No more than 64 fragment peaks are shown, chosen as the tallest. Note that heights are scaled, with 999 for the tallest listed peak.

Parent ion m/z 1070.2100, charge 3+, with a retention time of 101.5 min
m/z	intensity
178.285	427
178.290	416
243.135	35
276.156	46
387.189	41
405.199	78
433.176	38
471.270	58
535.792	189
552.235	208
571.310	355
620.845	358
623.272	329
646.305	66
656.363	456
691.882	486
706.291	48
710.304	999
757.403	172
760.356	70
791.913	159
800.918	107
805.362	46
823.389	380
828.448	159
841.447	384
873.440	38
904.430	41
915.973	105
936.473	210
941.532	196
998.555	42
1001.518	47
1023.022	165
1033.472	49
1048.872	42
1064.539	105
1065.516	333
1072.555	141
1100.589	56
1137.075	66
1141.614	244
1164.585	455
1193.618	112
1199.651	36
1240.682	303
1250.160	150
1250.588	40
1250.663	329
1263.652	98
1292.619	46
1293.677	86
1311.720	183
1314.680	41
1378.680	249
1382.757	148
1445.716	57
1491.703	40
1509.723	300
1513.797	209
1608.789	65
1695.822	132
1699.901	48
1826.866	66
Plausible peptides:
#1 (+42.01)-SITKDQIIEAVAAMSVMDVVELISAM(+15.99)EEK, 99%
Modified residues: acetylation on the N-terminus and oxidation on M26; Calculated mass: 3207.5965 Da; Measured neutral mass: 3207.608 Da
Fragment matches:
  276.16 y2+
  405.20 y3+
  552.24 y4+
  623.27 y5+
  710.30 y6+
  823.39 y7+
  936.47 y8+
  1065.52 y9+
  1164.59 y10+
  1263.65 y11+
  1378.68 y12+
  1509.72 y13+
  1608.79 y14+
  1695.82 y15+
  1826.87 y16+
  243.14 b2+
  828.45 b7+
  941.53 b8+
  471.27 b8++
  535.79 b9++
  1141.61 b10+
  571.31 b10++
  1240.68 b11+
  620.85 b11++
  1311.72 b12+
  656.36 b12++
  1382.76 b13+
  691.88 b13++
  1513.80 b14+
  757.40 b14++
  800.92 b15++
  1699.90 b16+
  915.97 b17++
  1023.02 b19++
  1072.56 b20++
  1137.08 b21++
  1193.62 b22++
  1250.16 b23++
  1293.68 b24++
  387.19 y3-H2O+
  646.31 y6-CH4SO+
  1001.52 y9-CH4SO+
  1100.59 y10-CH4SO+
  1199.65 y11-CH4SO+
  1314.68 y12-CH4SO+
  1445.72 y13-CH4SO+
  1491.70 y13-H2O+
  791.91 b15-H2O++
  841.45 b16-H2O++
  1048.87 precursor-CH4SO+++
  1064.54 precursor-NH3+++
  433.18 internal-SVMD
  1250.66 b23++ isotope

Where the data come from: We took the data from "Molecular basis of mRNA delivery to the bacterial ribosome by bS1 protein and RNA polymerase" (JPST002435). Sample origin: Escherichia coli. Recorded for this sample: fraction: peptide SEC fraction 5. The proteins were cleaved with trypsin. Fragmentation was carried out by HCD, with Orbitrap Fusion Lumos as the instrument.